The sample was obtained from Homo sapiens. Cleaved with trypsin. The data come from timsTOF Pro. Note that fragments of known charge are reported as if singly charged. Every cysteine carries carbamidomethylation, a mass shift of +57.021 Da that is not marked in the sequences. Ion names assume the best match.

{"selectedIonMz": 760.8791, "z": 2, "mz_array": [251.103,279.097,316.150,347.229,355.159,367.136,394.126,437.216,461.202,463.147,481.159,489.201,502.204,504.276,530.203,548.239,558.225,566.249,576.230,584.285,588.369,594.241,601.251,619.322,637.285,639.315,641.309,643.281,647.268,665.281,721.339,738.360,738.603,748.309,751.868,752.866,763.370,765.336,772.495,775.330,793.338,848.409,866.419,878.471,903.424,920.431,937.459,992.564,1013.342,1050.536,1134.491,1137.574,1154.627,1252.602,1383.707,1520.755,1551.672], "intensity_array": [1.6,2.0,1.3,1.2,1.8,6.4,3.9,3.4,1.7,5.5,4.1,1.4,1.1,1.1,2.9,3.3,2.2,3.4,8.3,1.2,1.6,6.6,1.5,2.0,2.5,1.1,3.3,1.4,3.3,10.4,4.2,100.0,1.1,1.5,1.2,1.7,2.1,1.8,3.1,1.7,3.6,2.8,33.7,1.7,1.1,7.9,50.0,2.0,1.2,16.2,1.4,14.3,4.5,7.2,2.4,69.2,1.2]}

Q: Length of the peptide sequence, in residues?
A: Residue count: 13.

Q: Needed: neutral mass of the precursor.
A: Result 1519.744 Da; calc: (m/z − 1.00728) × 2.

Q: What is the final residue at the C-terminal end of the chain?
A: Arginine, written R.

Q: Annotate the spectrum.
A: 504.276 (y4), 878.471 (y7 +LFN), 1154.627 (y9 +YL), 1383.707 (y12 +GGN[+0.9840]), 367.136 (b4), 530.203 (b5 +Y), 643.281 (b6 +L), 903.424 (b8 +LF), 1137.574 (y9-NH3), 1252.602 (y10-NH3), 738.360 (b7-H2O), 502.204 (a5), 751.868 (precursor-H2O^2+), 1520.755 (precursor)

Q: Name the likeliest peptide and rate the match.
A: HGGN[+0.9840]YLLFNLSER
Reliability: 0.95
Runners-up: none in contention

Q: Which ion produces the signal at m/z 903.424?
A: The ion b8 accounts for m/z 903.424: the first 8 residues (HGGNYLLF), charge 1+.

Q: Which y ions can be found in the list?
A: y4, y7, y9 and y12.

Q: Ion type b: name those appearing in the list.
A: b4, b5, b6 and b8.

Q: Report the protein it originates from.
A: Tensin-1 (TNS1, Q9HBL0), residues 176 to 188.